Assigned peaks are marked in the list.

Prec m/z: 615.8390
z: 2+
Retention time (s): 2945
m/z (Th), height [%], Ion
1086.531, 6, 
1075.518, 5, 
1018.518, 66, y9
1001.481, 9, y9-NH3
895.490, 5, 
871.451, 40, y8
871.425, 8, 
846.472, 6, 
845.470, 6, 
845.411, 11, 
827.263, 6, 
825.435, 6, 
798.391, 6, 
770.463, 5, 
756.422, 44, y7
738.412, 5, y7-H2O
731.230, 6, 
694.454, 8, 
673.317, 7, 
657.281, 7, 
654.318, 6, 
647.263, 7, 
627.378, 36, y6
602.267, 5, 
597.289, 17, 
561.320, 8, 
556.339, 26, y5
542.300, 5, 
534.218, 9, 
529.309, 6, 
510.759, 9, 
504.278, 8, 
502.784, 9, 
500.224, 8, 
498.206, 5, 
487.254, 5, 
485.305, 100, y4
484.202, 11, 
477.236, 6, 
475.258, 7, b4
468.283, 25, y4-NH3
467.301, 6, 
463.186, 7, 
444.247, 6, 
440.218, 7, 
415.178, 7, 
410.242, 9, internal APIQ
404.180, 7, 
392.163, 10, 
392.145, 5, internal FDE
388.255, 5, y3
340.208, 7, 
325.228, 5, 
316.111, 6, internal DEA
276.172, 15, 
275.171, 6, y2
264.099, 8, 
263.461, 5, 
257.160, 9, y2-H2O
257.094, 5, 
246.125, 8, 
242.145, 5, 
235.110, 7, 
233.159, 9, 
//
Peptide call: VIFDEAAPIQK
Probability correct: 99%
Runners-up: nothing close
PTMs: none | Calculated mass: 1229.6656 Da | Matched intensity: 53%

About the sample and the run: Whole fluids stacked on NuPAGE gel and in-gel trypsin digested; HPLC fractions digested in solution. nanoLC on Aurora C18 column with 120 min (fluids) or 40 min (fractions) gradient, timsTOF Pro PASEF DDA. The peptides come from proteins digested with trypsin. For these measurements the instrument was timsTOF Pro.